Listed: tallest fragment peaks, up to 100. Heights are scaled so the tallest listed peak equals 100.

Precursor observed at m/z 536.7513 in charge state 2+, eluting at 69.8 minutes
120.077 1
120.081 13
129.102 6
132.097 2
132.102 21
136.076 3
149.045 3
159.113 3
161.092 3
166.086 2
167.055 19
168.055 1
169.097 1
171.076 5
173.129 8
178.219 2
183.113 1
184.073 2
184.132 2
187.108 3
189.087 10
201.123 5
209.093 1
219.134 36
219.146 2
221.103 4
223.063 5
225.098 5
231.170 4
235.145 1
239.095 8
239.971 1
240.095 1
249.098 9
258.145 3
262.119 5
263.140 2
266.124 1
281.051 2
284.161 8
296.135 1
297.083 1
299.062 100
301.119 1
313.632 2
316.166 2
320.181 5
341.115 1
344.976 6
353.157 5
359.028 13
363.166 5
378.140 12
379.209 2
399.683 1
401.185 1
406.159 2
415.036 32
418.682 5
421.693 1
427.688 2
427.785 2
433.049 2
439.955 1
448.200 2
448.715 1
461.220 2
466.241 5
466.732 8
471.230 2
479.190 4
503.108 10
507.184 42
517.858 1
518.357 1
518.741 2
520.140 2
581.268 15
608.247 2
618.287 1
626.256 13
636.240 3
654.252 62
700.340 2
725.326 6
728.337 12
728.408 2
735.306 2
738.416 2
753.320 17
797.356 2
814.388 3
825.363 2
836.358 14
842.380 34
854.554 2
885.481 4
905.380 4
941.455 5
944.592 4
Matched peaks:
imm. F 120.081
y1 132.102
y2-H2O 201.123
y2 219.134
a2 221.103
b2 249.098
y3 320.181
b3 378.140
internal EEF 406.159
b7-H2O++ 418.682
b7++ 427.688
a4 479.190
b4 507.184
a5 626.256
b5-H2O 636.240
b5 654.252
a6 725.326
b6-H2O 735.306
b6 753.320
b7-H2O 836.358
Likeliest peptide: [Gln->pyro-Glu]-QHEEFVTSL
ID confidence: 99%
Modified residues: cyclisation to pyroglutamate on the N-terminus
Chemical formula: C48H69N11O17
Precursor mass error: +0.7 ppm
Bonds covered: 7 of 8
Protein: Calcium homeostasis endoplasmic reticulum protein (CHERP, Q8IWX8)
Protein positions: 320-328
Species: Homo sapiens
Neutral mass: 1071.488 Da

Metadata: Species: Homo sapiens. Sample details: extract: HLA-I bound peptides (immunoprecipitation). The workflow contained no protease digestion step. Instrument and fragmentation method: Orbitrap Fusion Lumos, HCD.